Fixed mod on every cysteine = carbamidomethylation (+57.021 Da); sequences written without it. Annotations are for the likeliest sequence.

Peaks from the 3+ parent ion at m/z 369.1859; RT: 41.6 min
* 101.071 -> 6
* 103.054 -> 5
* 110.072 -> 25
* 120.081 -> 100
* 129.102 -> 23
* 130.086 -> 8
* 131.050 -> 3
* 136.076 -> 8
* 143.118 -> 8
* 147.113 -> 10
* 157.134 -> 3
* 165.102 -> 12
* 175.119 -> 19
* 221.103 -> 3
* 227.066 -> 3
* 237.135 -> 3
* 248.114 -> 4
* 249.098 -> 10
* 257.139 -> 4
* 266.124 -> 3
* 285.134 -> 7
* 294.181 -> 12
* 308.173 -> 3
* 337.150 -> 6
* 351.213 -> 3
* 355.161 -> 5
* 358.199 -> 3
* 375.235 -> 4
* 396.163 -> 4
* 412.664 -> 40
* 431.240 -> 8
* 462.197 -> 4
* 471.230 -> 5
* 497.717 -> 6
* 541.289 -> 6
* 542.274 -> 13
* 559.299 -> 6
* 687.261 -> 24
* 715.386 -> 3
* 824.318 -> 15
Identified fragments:
- y1, 147.113
- y2, 294.181
- y3, 431.240
- y4, 559.299
- y6, 715.386
- y6++, 358.199
- y1-H2O, 129.102
- y1-NH3, 130.086
- y4-H2O, 541.289
- y4-NH3, 542.274
- y8-NH3++, 471.230
- internal HF-CO, 257.139
- internal QH, 266.124
- internal HF, 285.134
- Q immonium, 101.071
- H immonium, 110.072
- F immonium, 120.081
Proposed peptide: FQDGVQHFK, 0.99
Molecular formula: C51H72N14O14
Intensity explained: 55%
Protein: Growth factor receptor-bound protein 2 (DPMN_030915, A0A9D4RHJ1)
Position in protein: 107-115
Observed mass: 1104.536 Da
Residues the ladder does not order: F1-D3, G4-V5

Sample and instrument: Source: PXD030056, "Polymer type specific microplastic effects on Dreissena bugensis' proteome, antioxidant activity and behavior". The analysed material came from Dreissena rostriformis bugensis. Sample conditions: material: digestive gland. Peptides were produced with trypsin as the protease. The experiment used Q Exactive HF-X as its mass spectrometer.